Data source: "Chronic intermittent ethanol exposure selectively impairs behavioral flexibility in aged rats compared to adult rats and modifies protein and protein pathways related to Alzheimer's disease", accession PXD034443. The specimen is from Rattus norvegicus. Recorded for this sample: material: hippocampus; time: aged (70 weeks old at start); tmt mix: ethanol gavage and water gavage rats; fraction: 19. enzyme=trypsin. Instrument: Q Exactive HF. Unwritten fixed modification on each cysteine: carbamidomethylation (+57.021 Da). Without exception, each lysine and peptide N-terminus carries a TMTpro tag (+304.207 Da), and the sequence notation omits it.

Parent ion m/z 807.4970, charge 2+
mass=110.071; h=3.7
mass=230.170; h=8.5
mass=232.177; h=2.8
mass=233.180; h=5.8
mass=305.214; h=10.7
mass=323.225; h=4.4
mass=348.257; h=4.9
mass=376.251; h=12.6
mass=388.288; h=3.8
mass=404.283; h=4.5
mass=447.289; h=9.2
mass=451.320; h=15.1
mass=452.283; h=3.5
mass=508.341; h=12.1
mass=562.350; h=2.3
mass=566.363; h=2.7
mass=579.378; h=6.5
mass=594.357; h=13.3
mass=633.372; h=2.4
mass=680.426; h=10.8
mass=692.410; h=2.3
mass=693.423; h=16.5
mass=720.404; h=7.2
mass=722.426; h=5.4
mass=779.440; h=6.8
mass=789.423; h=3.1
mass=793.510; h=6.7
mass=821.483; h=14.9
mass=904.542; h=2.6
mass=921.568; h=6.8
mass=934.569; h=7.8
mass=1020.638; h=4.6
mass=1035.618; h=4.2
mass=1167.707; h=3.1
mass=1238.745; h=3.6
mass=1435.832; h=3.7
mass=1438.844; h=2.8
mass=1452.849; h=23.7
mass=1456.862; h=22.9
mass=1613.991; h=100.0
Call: AAFVQLTQK
Probability correct: 0.99
Could also be: none found
PTMs: only the fixed ones
Precursor error: -0.2 ppm
Backbone bonds with an ion: 8 of 8
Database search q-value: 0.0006
Annotated peaks:
305.214 → tag ion
348.257 → a1
376.251 → b1
447.289 → b2
451.320 → y1
452.283 → y5-H2O++
562.350 → y2-NH3
566.363 → a3
579.378 → y2
594.357 → b3
680.426 → y3
693.423 → b4
793.510 → y4
821.483 → b5
904.542 → y5-NH3
921.568 → y5
934.569 → b6
1020.638 → y6
1035.618 → b7
1167.707 → y7
1238.745 → y8
1613.991 → prec